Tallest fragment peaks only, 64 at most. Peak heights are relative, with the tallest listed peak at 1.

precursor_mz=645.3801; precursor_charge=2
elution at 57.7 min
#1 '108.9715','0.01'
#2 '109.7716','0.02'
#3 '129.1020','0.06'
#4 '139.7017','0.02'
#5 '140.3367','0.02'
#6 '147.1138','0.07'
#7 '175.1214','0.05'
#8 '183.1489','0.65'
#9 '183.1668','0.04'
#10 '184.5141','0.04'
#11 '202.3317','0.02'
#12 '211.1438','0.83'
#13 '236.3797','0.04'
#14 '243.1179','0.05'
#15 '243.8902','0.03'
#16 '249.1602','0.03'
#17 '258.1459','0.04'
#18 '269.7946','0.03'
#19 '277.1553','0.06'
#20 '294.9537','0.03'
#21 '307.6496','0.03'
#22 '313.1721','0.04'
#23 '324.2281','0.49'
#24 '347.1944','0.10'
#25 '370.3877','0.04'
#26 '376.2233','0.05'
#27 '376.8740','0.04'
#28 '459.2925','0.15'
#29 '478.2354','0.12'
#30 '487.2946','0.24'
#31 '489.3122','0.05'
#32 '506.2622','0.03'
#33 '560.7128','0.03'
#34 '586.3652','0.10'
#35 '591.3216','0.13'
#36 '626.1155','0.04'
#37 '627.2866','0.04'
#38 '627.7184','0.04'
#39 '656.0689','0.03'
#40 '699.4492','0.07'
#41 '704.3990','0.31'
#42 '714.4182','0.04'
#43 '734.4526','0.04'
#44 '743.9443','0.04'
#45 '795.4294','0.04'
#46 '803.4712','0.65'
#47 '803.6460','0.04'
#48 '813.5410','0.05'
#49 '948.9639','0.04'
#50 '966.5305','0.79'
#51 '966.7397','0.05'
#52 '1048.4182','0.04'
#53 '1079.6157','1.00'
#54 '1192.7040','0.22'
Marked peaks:
mz,ion
147.1138,y1 +K
347.1944,y3 +AE
478.2354,y4 +M
591.3216,y5 +I
704.3990,y6 +I
803.4712,y7 +V
966.5305,y8 +Y
1079.6157,y9 +L
1192.7040,y10 +L
211.1438,b2 +PL
324.2281,b3 +L
487.2946,b4 +Y
586.3652,b5 +V
699.4492,b6 +I
129.1020,y1-H2O
258.1459,y2-H2O
183.1489,a2
249.1602,int(LY-CO)
277.1553,int(LY)
376.2233,int(LYV)
489.3122,int(LLYV)
Top hit: PLLYVIIMAEK [99%]
Modified residues: none
Chemical formula: C62H104N12O15S
Mass error: -0.6 ppm
Measured neutral mass: 1288.746 Da

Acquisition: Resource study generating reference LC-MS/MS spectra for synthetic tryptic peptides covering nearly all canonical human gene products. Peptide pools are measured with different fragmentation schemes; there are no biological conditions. Sample conditions: run type: standard. Tandem mass spectra were obtained by HCD. The sample consists of synthetic peptides.